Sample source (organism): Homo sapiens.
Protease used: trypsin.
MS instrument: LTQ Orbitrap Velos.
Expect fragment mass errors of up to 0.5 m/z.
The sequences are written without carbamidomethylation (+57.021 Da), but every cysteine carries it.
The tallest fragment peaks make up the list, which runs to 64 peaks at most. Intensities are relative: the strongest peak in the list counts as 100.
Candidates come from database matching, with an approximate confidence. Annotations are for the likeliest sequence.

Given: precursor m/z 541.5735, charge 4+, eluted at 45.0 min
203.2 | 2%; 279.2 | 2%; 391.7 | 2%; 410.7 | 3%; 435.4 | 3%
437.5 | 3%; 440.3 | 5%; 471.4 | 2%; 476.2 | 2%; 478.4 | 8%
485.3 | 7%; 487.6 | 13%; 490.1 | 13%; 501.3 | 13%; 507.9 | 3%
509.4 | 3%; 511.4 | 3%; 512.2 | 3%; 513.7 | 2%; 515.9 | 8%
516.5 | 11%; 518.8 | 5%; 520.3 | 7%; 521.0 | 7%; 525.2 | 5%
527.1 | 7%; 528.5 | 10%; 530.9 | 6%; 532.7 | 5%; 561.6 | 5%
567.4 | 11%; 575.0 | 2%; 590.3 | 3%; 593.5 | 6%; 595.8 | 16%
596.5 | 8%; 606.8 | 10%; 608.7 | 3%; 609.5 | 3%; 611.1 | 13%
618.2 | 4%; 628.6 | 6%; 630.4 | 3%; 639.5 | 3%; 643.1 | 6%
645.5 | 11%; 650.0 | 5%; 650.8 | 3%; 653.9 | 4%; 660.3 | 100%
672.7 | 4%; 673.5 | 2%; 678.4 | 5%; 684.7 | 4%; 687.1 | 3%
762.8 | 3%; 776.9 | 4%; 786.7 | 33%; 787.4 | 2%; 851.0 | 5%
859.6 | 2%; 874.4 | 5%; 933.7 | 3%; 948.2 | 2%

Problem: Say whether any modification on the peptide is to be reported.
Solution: None to report.

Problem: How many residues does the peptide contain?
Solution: The peptide has 20 residues.

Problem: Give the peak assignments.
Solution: 490.1 (y9^2+) | 595.8 (y11^2+ +VL) | 645.5 (y12^2+ +V) | 786.7 (y15^2+ +PGK) | 567.4 (y16^3+ +K) | 611.1 (y17^3+ +M) | 660.3 (y18^3+ +F) | 874.4 (b8) | 487.6 (b9^2+ +V) | 593.5 (b11^2+ +VL) | 643.1 (b12^2+ +V)

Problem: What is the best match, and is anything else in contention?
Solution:
#1 GKFMKPGKVVLVLAGRYSGR: confident, 98%